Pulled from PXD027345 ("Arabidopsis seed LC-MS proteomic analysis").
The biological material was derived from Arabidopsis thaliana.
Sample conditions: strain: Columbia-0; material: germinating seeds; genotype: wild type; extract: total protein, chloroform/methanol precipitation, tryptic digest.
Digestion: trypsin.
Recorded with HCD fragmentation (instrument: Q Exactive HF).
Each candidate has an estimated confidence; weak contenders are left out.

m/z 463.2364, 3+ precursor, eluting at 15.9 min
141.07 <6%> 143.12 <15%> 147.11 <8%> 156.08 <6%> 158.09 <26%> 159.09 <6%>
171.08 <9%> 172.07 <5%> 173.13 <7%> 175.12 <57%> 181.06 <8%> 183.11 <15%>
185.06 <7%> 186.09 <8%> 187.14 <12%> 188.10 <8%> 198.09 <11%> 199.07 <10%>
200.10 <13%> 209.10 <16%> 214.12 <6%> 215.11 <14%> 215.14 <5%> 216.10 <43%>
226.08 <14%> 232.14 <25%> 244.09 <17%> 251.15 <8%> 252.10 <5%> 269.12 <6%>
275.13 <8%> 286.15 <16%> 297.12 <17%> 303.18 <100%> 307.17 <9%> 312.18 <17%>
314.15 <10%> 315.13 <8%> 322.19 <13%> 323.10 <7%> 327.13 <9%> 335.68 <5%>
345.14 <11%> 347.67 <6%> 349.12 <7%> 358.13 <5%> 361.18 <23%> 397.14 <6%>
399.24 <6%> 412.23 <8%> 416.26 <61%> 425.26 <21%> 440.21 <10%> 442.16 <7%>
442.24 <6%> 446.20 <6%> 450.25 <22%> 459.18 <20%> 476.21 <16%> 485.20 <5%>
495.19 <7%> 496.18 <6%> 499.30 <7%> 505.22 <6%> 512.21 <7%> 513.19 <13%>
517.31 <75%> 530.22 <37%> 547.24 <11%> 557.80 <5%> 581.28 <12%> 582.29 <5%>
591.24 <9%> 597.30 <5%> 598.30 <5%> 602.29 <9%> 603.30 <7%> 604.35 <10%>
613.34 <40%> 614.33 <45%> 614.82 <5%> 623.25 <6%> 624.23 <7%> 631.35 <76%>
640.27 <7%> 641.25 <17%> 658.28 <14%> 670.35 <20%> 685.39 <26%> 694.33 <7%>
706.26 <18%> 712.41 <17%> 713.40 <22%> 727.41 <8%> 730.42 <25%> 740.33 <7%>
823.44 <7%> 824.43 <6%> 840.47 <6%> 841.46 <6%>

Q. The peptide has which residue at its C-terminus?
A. The residue is arginine (R).

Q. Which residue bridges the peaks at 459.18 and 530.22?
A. Spacing 71.04 -> alanine (A), residue mass 71.04.

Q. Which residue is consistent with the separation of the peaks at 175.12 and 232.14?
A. Peak-to-peak difference 57.02; matches glycine (G), residue mass 57.02.

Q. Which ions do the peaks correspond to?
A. 175.12 (y1) | 232.14 (y2) | 303.18 (y3) | 416.26 (y4) | 517.31 (y5) | 631.35 (y6) | 730.42 (y7) | 216.10 (b2) | 345.14 (b3) | 459.18 (b4) | 530.22 (b5) | 658.28 (b6) | 158.09 (y1-NH3) | 215.11 (y2-NH3) | 286.15 (y3-NH3) | 399.24 (y4-NH3) | 499.30 (y5-H2O) | 613.34 (y6-H2O) | 614.33 (y6-NH3) | 307.17 (y6-H2O++) | 712.41 (y7-H2O) | 713.40 (y7-NH3) | 840.47 (y8-H2O) | 198.09 (b2-H2O) | 199.07 (b2-NH3) | 327.13 (b3-H2O) | 442.16 (b4-NH3) | 512.21 (b5-H2O) | 513.19 (b5-NH3) | 640.27 (b6-H2O) | 641.25 (b6-NH3) | 188.10 (a2) | 186.09 (internal NA) | 187.14 (internal TL-CO) | 200.10 (internal AQ) | 214.12 (internal VN) | 215.14 (internal TL) | 226.08 (internal NE-H2O) | 244.09 (internal NE) | 297.12 (internal ENA-H2O) | 314.15 (internal NAQ) | 315.13 (internal ENA)

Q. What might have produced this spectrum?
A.
  TNENAQVNTLAGR 99%

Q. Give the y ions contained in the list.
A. y1, y2, y3, y4, y5, y6 and y7.

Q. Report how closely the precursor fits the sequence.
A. The calculated m/z equals 463.2357; accordingly, the error equals +1.6 ppm.

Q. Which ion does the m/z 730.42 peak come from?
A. The m/z 730.42 peak is y7, meaning the last 7 residues (VNTLAGR), charge 1+.

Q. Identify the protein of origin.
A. 12S seed storage protein CRB (CRB, P15456), residues 395 to 407.